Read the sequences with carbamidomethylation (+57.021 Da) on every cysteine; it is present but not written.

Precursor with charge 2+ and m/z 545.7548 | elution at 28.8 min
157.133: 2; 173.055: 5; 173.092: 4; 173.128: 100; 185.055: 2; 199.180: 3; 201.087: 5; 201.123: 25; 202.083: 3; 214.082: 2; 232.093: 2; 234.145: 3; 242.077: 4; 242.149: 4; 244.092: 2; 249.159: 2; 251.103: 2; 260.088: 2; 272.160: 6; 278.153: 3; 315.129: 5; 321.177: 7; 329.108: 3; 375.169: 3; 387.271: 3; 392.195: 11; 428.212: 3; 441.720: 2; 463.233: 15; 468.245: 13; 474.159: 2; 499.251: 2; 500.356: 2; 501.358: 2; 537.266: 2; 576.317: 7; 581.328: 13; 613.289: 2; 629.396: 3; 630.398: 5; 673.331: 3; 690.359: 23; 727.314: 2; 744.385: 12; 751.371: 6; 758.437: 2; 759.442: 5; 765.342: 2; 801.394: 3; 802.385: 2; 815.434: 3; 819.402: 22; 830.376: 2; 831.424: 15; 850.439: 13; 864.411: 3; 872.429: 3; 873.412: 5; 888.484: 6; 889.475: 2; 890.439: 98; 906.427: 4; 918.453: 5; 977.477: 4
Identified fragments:
b2	173.055
a3	232.093
y2	234.145
b3-H2O	242.077
b3	260.088
y3	321.177
b4-H2O	329.108
y4	468.245
y5	581.328
y6	744.385
y7	831.424
y8	918.453
Likeliest peptide: DGSSYIFSSK [99%]
Modifications: none; Monoisotopic mass: 1089.4979 Da; Precursor mass error: -2.6 ppm; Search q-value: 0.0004; Protein match: Cell wall protein CWP1 (CWP1, P28319); Organism: Saccharomyces cerevisiae; Order not shown by the fragments: D1-G2, S9-K10

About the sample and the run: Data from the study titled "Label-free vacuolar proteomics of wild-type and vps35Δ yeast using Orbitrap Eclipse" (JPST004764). Species sampled: Saccharomyces cerevisiae. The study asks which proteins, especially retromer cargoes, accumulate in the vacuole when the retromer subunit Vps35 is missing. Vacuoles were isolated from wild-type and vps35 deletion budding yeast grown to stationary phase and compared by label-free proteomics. Conditions of this sample: strain: BY4741; material: isolated vacuoles; genotype: vps35 deletion; time: stationary phase. Digestion: trypsin. Instrument = Orbitrap Eclipse; fragmentation = HCD.